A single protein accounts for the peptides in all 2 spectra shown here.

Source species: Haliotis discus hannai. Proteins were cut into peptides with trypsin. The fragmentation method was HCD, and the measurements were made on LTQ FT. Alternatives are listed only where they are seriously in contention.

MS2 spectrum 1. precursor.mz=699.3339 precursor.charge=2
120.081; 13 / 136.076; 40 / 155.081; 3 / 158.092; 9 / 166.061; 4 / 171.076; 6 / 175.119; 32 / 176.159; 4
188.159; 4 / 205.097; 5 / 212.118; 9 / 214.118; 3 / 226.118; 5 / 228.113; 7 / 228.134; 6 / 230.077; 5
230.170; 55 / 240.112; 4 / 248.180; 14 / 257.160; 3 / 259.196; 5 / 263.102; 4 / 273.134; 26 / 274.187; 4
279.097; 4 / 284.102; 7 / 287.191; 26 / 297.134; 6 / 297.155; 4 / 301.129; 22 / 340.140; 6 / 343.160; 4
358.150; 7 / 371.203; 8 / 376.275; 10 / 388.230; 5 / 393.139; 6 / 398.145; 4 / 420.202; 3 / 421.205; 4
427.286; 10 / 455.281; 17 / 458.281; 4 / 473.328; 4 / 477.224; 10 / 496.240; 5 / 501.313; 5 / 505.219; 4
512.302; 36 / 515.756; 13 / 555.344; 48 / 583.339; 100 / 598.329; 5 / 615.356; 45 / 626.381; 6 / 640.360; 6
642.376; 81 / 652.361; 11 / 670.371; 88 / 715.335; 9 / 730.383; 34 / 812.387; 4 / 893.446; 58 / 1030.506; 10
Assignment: FGYHYDNLNVR
Assignment confidence: 0.99
Other possibilities: none
Peak assignments: 175.119 [y1], 274.187 [y2], 388.230 [y3], 501.313 [y4], 615.356 [y5], 730.383 [y6], 893.446 [y7], 1030.506 [y8], 515.756 [y8(2+)], 205.097 [b2], 505.219 [b4], 158.092 [y1-NH3], 257.160 [y2-NH3], 371.203 [y3-NH3], 598.329 [y5-NH3], 477.224 [a4], 343.160 [internal-DNL], 358.150 [internal-GYH], 393.139 [internal-YDN], 120.081 [F immonium], 136.076 [Y immonium]

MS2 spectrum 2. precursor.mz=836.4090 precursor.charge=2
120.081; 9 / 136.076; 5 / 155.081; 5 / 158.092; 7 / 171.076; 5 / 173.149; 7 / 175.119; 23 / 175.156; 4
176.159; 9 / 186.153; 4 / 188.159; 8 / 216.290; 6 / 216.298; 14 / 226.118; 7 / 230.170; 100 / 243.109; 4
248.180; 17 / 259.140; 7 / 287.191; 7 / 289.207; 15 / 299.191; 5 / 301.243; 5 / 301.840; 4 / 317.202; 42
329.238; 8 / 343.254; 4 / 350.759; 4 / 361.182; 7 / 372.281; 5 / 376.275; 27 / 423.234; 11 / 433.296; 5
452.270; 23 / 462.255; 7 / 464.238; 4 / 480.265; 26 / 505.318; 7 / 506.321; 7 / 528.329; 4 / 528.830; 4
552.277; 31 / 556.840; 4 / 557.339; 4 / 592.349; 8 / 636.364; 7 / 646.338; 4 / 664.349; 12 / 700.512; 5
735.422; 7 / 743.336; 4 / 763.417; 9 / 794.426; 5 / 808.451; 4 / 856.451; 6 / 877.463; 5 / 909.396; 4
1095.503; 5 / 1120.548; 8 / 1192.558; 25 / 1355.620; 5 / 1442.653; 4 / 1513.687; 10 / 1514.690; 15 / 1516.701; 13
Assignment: (tmt)-SYPSVNQDEFTR
Assignment confidence: 0.99
Other possibilities: none
Peak assignments: 175.119 [y1], 423.234 [y3], 552.277 [y4], 909.396 [y7], 1095.503 [y9], 1192.558 [y10], 1355.620 [y11], 317.202 [b1], 480.265 [b2], 664.349 [b4], 763.417 [b5], 877.463 [b6], 1120.548 [b8], 158.092 [y1-NH3], 259.140 [y2-NH3], 462.255 [b2-H2O], 646.338 [b4-H2O], 289.207 [a1], 452.270 [a2], 735.422 [a5], 243.109 [internal-NQ], 120.081 [F immonium], 136.076 [Y immonium], 230.170 [tag ion]

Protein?
Hemocyanin type 2 (A0A7R6MNQ8).